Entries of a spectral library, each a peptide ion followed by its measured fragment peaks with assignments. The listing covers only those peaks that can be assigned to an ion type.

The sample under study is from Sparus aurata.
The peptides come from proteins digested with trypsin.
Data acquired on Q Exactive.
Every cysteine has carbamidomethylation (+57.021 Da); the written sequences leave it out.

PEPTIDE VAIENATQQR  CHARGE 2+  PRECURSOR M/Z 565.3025
84.045  160 "immonium E-H2O"
86.097  1000 "immonium L/I"
87.055  34 "immonium N"
101.071  86 "immonium Q"
102.055  131 "immonium E"
112.087  29 "immonium R-NH3"
143.117  238 "a2"
155.081  38 "internal AT-H2O"
157.133  102 "internal AI-CO"
158.092  44 "y1-NH3"
171.112  317 "b2"
173.091  33 "internal AT"
175.118  202 "y1"
185.127  60 "internal AI"
186.086  57 "internal NA"
215.138  118 "internal IE-CO"
226.081  36 "internal EN-H2O"
243.132  138 "internal IE"
244.091  48 "internal EN"
284.194  55 "b3"
286.150  25 "y2-NH3"
297.118  31 "internal ENA-H2O"
303.176  68 "y2"
315.128  19 "internal ENA"
357.174  43 "internal IEN"
431.232  73 "y3"
532.281  186 "y4"
603.317  162 "y5"
700.330  36 "y6-NH3"
717.359  457 "y6"
828.388  41 "y7-H2O"
829.376  56 "y7-NH3"
846.401  445 "y7"
959.485  168 "y8"
1030.522  55 "y9"
Confidence: almost certain, 99%